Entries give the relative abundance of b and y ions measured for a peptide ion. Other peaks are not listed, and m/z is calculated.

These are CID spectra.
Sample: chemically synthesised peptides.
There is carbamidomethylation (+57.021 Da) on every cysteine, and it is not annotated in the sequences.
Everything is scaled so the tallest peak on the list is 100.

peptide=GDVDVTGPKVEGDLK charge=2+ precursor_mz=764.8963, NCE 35
(260.197, 24) [y2] (272.124, 2) [b3] (387.151, 15) [b4] (432.245, 9) [y4] (486.219, 6) [b5] (522.290, 10) [y10(2+)]
(561.288, 9) [y5] (571.824, 28) [y11(2+)] (587.267, 5) [b6] (629.338, 16) [y12(2+)] (644.289, 5) [b7] (660.356, 7) [y6]
(678.872, 100) [y13(2+)] (691.844, 2) [b14(2+)] (869.436, 2) [b9] (885.504, 22) [y8] (942.525, 40) [y9] (968.505, 8) [b10]
(1043.573, 56) [y10] (1097.547, 25) [b11] (1142.642, 6) [y11] (1154.569, 1) [b12] (1257.668, 6) [y12] (1269.596, 85) [b13]
(1382.680, 14) [b14]

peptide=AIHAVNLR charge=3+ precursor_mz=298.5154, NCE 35
(175.119, 21) [y1] (185.128, 16) [b2] (197.116, 2) [b4(2+)] (201.627, 14) [y3(2+)] (246.650, 28) [b5(2+)] (251.161, 9) [y4(2+)]
(286.679, 5) [y5(2+)] (288.203, 74) [y2] (322.187, 9) [b3] (355.209, 60) [y6(2+)] (360.214, 5) [b7(2+)] (393.224, 14) [b4]
(402.246, 100) [y3] (411.751, 65) [y7(2+)] (492.293, 14) [b5] (501.314, 2) [y4]

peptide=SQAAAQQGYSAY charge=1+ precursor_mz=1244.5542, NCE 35
(429.209, 3) [b5] (503.214, 2) [y4] (557.268, 8) [b6] (560.235, 2) [y5] (685.326, 22) [b7] (688.294, 30) [y6]
(742.348, 13) [b8] (816.352, 20) [y7] (887.389, 51) [y8] (905.411, 58) [b9] (958.427, 15) [y9] (992.443, 33) [b10]
(1029.464, 23) [y10] (1063.480, 100) [b11]

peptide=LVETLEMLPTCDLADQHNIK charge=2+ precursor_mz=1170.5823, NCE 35
(374.240, 1) [y3] (511.299, 4) [y4] (639.357, 7) [y5] (685.377, 5) [b6] (706.335, 2) [y12(2+)] (754.384, 4) [y6]
(762.877, 1) [y13(2+)] (816.417, 9) [b7] (825.421, 4) [y7] (828.398, 3) [y14(2+)] (892.919, 3) [y15(2+)] (929.501, 11) [b8]
(938.505, 10) [y8] (949.461, 2) [y16(2+)] (999.985, 5) [y17(2+)] (1040.988, 2) [b18(2+)] (1053.532, 3) [y9] (1064.506, 3) [y18(2+)]
(1097.530, 3) [b19(2+)] (1114.040, 1) [y19(2+)] (1127.602, 2) [b10] (1213.563, 2) [y10] (1314.611, 3) [y11] (1402.659, 3) [b12]
(1411.663, 100) [y12] (1515.743, 1) [b13] (1524.748, 16) [y13] (1655.788, 11) [y14] (1701.807, 3) [b15] (1784.831, 4) [y15]
(1966.925, 1) [b17]

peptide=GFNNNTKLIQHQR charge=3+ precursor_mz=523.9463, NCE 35
(175.119, 2) [y1] (205.097, 6) [b2] (220.622, 2) [y3(2+)] (303.178, 5) [y2] (341.193, 3) [y5(2+)] (388.688, 2) [b7(2+)]
(397.735, 4) [y6(2+)] (433.183, 2) [b4] (440.236, 14) [y3] (445.230, 4) [b8(2+)] (461.783, 4) [y7(2+)] (501.772, 10) [b9(2+)]
(512.307, 35) [y8(2+)] (568.295, 21) [y4] (569.328, 17) [y9(2+)] (626.349, 28) [y10(2+)] (634.331, 3) [b11(2+)] (648.274, 3) [b6]
(681.379, 5) [y5] (683.371, 100) [y11(2+)] (698.360, 3) [b12(2+)] (776.369, 2) [b7] (794.463, 3) [y6] (889.453, 5) [b8]
(1002.537, 2) [b9]

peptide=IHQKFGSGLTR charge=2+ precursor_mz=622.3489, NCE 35
(251.150, 53) [b2] (276.167, 3) [y2] (379.209, 35) [b3] (389.251, 1) [y3] (433.248, 1) [y8(2+)] (446.272, 5) [y4]
(497.277, 6) [y9(2+)] (507.304, 13) [b4] (533.304, 7) [y5] (535.293, 2) [b10(2+)] (565.807, 62) [y10(2+)] (590.326, 43) [y6]
(654.372, 7) [b5] (711.394, 3) [b6] (737.394, 65) [y7] (798.426, 3) [b7] (855.447, 4) [b8] (865.489, 59) [y8]
(968.531, 5) [b9] (993.548, 100) [y9] (1069.579, 4) [b10]

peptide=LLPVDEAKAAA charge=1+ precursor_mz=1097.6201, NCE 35
(360.224, 2) [y4] (431.261, 2) [y5] (560.304, 3) [y6] (667.366, 4) [b6] (675.331, 3) [y7] (738.403, 13) [b7]
(866.498, 13) [b8] (871.452, 28) [y9] (937.535, 86) [b9] (1008.572, 100) [b10]

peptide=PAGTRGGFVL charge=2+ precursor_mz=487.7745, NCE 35
(169.097, 5) [b2] (226.119, 1) [b3] (231.170, 6) [y2] (372.693, 20) [b8(2+)] (375.219, 1) [y7(2+)] (422.227, 100) [b9(2+)]
(439.248, 1) [y9(2+)] (483.267, 2) [b5] (597.310, 2) [b7] (648.383, 2) [y6] (744.379, 25) [b8] (749.430, 2) [y7]
(806.452, 23) [y8] (843.447, 20) [b9] (877.489, 8) [y9]

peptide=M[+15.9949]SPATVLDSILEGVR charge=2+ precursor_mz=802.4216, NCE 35
(235.075, 2) [b2] (274.187, 1) [y2] (331.209, 16) [y3] (332.127, 2) [b3] (403.165, 6) [b4] (460.251, 19) [y4]
(504.212, 5) [b5] (573.336, 28) [y5] (603.281, 14) [b6] (685.388, 89) [y13(2+)] (686.420, 60) [y6] (716.365, 11) [b7]
(728.904, 2) [y14(2+)] (773.452, 27) [y7] (831.392, 10) [b8] (888.479, 54) [y8] (918.424, 3) [b9] (1001.563, 100) [y9]
(1031.508, 7) [b10] (1100.631, 37) [y10] (1144.592, 9) [b11] (1201.679, 26) [y11] (1272.716, 5) [y12] (1273.634, 13) [b12]
(1330.656, 2) [b13] (1369.769, 32) [y13] (1429.724, 12) [b14]

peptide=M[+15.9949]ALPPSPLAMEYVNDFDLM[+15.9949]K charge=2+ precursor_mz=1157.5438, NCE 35
(991.966, 100) [y17(2+)] (1048.508, 6) [y18(2+)] (1491.649, 1) [y12] (1701.786, 4) [y14] (1885.871, 1) [y16] (1982.924, 9) [y17]

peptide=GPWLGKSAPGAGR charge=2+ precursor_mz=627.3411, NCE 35
(232.140, 2) [y2] (341.161, 41) [b3] (360.199, 2) [y4] (400.722, 2) [y9(2+)] (454.245, 18) [b4] (457.252, 49) [y5]
(511.266, 14) [b5] (528.289, 29) [y6] (550.304, 14) [y11(2+)] (598.830, 3) [y12(2+)] (615.321, 76) [y7] (639.361, 9) [b6]
(726.393, 12) [b7] (743.416, 29) [y8] (797.430, 19) [b8] (800.437, 100) [y9] (913.521, 31) [y10] (1022.542, 2) [b11]
(1079.563, 2) [b12] (1099.601, 5) [y11]

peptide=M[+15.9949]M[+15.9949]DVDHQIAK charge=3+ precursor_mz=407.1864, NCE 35
(147.113, 11) [y1] (218.150, 4) [y2] (295.078, 9) [b2] (298.679, 40) [y5(2+)] (331.234, 7) [y3] (356.193, 20) [y6(2+)]
(381.133, 100) [b6(2+)] (445.163, 18) [b7(2+)] (459.293, 11) [y4] (463.241, 51) [y8(2+)] (501.705, 4) [b8(2+)] (509.173, 7) [b4]
(536.758, 38) [y9(2+)] (596.352, 4) [y5] (624.200, 7) [b5] (711.378, 2) [y6]